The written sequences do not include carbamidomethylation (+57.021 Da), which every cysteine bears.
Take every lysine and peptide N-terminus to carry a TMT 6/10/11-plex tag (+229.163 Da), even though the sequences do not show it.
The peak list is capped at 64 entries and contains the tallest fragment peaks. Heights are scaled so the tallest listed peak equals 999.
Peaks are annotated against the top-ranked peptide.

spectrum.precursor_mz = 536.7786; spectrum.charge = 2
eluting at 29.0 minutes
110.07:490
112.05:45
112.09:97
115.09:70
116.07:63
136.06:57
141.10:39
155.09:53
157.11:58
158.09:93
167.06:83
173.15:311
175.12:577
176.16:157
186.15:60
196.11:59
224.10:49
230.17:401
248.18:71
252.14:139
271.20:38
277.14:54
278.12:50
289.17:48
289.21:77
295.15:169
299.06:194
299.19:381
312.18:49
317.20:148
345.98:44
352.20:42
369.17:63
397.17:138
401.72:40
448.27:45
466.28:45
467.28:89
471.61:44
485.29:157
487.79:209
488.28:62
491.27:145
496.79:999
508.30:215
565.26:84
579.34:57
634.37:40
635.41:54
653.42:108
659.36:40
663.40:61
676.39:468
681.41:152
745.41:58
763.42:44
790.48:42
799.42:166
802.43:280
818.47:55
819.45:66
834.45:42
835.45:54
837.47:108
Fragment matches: 175.12 [y1 +R] | 312.18 [y2 +H] | 508.30 [y4 +PV] | 579.34 [y5 +A] | 676.39 [y6 +P] | 397.17 [b1 +S(+79.97)] | 565.26 [b3 +PA] | 157.11 [y1-H2O] | 158.09 [y1-NH3] | 295.15 [y2-NH3] | 491.27 [y4-NH3] | 659.36 [y6-NH3] | 467.28 [b3-H3PO4] | 663.40 [b5-H3PO4] | 369.17 [a1] | 487.79 [precursor-H3PO4^2] | 110.07 [imm. H] | 112.09 [imm. R-NH3] | 230.17 [intact tag]
Suggested sequence: S(+79.97)PAPVHR
Reliability: 99%
Monoisotopic mass: 1071.5429 Da; Mass error: -0.3 ppm; Matched intensity: 41%; Bonds covered: 5 of 6; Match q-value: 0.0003; Protein match: Eukaryotic translation initiation factor 4E transporter (EIF4ENIF1, Q9NRA8); Position in protein: 670-676; Taxon: Homo sapiens; Precursor neutral mass: 1071.543 Da

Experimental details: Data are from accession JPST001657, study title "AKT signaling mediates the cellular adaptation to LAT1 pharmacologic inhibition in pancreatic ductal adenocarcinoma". In terms of species, the sample is from Homo sapiens. Protease: trypsin. Instrument = Q Exactive.